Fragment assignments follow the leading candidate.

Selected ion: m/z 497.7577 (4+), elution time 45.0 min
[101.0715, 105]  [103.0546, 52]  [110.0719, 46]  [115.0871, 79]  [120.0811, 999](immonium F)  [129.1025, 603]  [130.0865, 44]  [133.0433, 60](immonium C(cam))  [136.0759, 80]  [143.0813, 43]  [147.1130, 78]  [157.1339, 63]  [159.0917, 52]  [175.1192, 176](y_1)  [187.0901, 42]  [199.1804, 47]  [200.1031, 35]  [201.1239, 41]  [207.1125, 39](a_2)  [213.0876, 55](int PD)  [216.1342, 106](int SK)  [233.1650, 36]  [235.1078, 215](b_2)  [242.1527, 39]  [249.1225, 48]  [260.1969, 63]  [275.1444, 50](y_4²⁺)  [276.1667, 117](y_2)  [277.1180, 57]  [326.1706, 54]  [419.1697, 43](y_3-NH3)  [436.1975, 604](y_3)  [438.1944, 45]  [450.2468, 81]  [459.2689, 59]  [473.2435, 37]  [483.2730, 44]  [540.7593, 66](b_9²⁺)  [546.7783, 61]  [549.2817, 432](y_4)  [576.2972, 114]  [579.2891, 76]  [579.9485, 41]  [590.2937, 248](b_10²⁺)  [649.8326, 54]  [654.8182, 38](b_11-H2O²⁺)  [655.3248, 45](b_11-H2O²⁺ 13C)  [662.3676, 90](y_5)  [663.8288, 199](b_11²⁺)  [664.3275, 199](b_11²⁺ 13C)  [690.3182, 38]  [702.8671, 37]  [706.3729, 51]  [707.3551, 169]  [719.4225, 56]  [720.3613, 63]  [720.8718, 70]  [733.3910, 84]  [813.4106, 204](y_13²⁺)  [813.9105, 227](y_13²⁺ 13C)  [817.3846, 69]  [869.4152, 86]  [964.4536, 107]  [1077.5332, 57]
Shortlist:
1. FSKPDSDRFVFLLC(cam)TR - 99%
Modified residues: carbamidomethylation on C14; Monoisotopic mass: 1986.9986 Da; Error: +1.6 ppm; Explained intensity: 57%; Observed mass: 1987.002 Da

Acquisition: The sample material stems from Homo sapiens. Sample details: strain: HEK293T; medium: DMEM with 10% fetal calf serum and 2 mM glutamine; method: Q Exactive, HCD, label-free. The enzyme used for digestion was trypsin. The method of fragmentation was HCD.